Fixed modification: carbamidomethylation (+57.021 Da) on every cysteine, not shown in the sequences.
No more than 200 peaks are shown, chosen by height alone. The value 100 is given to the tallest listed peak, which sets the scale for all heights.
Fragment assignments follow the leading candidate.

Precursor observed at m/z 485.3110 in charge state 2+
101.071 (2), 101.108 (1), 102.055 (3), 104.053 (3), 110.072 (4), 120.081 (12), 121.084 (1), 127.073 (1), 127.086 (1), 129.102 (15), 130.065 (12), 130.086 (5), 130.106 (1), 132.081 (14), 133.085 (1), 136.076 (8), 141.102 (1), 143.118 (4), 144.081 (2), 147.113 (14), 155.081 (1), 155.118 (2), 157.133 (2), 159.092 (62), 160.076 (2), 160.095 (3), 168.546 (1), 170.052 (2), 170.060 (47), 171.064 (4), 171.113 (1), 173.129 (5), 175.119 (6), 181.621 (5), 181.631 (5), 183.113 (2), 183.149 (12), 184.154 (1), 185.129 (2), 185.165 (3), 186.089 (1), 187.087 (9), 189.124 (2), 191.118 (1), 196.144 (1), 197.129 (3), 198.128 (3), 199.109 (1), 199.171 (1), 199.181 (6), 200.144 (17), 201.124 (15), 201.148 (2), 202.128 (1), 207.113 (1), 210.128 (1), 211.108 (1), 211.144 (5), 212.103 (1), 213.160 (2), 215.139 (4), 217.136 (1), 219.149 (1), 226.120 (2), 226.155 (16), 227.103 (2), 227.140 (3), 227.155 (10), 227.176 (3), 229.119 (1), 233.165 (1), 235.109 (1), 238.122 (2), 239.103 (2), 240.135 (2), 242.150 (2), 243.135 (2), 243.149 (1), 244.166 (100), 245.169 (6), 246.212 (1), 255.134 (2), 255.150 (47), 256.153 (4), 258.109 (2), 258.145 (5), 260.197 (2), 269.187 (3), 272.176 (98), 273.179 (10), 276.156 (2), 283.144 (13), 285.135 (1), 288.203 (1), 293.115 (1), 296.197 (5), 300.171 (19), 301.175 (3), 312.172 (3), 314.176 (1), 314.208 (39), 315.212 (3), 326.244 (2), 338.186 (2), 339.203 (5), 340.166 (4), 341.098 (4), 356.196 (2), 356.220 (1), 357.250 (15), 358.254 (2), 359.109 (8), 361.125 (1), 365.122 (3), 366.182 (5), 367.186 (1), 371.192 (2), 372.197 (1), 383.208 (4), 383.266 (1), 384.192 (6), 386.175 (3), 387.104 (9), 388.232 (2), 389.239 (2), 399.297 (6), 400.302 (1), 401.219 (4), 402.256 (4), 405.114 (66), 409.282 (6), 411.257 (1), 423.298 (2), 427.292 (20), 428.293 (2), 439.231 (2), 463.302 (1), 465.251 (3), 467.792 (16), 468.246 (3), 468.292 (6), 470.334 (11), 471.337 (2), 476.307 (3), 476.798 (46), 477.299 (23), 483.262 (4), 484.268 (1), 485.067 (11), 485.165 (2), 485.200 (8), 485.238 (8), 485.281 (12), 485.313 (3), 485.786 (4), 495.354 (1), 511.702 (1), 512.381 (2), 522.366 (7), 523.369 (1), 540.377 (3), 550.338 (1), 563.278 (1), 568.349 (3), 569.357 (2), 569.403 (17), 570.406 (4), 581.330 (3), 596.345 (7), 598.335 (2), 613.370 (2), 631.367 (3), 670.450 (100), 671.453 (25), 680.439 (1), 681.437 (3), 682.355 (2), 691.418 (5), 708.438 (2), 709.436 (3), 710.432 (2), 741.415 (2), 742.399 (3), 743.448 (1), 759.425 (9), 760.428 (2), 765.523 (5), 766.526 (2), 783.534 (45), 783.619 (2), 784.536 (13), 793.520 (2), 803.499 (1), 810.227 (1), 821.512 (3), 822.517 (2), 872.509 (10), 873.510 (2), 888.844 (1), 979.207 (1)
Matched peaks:
- K immonium, 101.108
- y1-H2O, 129.102
- y1-NH3, 130.086
- y1-H2O 13C, 130.106
- y1, 147.113
- W immonium, 159.092
- W immonium 13C, 160.095
- int TV-CO, 173.129
- int TV-H2O, 183.113
- int LP-CO, 183.149
- int LP-CO 13C, 184.154
- int VL-CO, 185.165
- int LT-H2O, 197.129
- int LL-CO, 199.181
- int TV, 201.124
- int TV 13C, 202.128
- int LP, 211.144
- int VL, 213.160
- int LT, 215.139
- y2-H2O, 226.155
- y2-NH3, 227.140
- y4-NH3++, 227.155
- int LL, 227.176
- y2, 244.166
- y2 13C, 245.169
- a2, 272.176
- a2 13C, 273.179
- int LTV-H2O, 296.197
- b2, 300.171
- b2 13C, 301.175
- int LTV, 314.208
- int LTV 13C, 315.212
- int VLL, 326.244
- y3, 357.250
- y3 13C, 358.254
- b3-H2O, 383.208
- y7-H2O++, 383.266
- b3, 401.219
- int VLLP, 423.298
- int LTVL, 427.292
- int LTVL 13C, 428.293
- y4, 470.334
- y4 13C, 471.337
- p-H2O++, 476.307
- p-NH3++, 476.798
- p-NH3++ 13C, 477.299
- p++, 485.313
- y5, 569.403
- y5 13C, 570.406
- b5, 613.370
- y6, 670.450
- y6 13C, 671.453
- b6-H2O, 708.438
- y7-H2O, 765.523
- y7-H2O 13C, 766.526
- y7, 783.534
- y7 13C, 784.536
First choice: WLTVLLPK
Conf.: 0.99
Error: +1.6 ppm
Bond coverage: 7 of 7
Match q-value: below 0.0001
Measured neutral mass: 968.607 Da

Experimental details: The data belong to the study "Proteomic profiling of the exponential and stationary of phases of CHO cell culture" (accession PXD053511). The sample was sourced from Cricetulus griseus. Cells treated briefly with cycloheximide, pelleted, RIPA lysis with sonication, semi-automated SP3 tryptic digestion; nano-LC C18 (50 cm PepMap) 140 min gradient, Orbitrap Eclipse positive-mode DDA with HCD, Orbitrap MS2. Recorded for this sample: strain: CHO-K1GS (non-antibody producing); material: cell pellet; medium: CD FortiCHO with 4 mM L-glutamine; treatment: cycloheximide before harvest; dose: 100 µg/ml for 5 min; time: 96 h (exponential phase). The protein sample was treated with trypsin for digestion. Fragmentation was carried out by HCD, with Orbitrap Eclipse as the instrument.